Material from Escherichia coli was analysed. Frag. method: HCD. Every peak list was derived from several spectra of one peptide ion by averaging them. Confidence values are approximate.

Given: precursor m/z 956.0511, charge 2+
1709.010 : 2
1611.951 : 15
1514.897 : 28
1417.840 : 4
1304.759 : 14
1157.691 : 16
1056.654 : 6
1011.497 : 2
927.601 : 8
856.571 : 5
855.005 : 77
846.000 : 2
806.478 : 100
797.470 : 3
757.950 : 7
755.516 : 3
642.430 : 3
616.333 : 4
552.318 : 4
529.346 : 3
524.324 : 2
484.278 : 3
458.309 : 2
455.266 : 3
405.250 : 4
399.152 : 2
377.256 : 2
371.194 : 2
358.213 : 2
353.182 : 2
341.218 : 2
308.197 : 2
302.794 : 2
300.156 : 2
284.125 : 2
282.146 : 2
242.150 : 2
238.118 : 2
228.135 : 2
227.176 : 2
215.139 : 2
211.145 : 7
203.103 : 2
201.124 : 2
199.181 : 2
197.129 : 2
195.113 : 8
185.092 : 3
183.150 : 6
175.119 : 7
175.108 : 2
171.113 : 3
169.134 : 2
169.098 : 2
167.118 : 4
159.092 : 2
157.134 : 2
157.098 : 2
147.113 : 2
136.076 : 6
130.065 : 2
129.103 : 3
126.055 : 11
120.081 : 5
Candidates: {"TTPPPLFTEATLLAALVR": 0.99}
Chemical formula: C89H147N21O25; Intensity explained: 83%; Cleavages seen: 13 of 17
Annotation: Imm-F = 120.081, internal PP-CO = 167.118, a2 = 175.108, y1 = 175.119, internal PL-CO = 183.150, b2-H2O = 185.092, internal PP = 195.113, internal TL-H2O = 197.129, internal LL-CO = 199.181, b2 = 203.103, internal PL = 211.145, internal TL = 215.139, internal LL = 227.176, b3-H2O = 282.146, b3 = 300.156, internal PPL = 308.197, internal PLF = 358.213, internal PPPL = 405.250, internal PPLF = 455.266, y4 = 458.309, y5 = 529.346, internal PPPLF = 552.318, y6 = 642.430, y7 = 755.516, y14++ = 757.950, y15-H2O++ = 797.470, y15++ = 806.478, y16-H2O++ = 846.000, y16++ = 855.005, y8 = 856.571, y9 = 927.601, y11 = 1157.691, y12 = 1304.759, y13 = 1417.840, y14 = 1514.897, y15 = 1611.951, y16 = 1709.010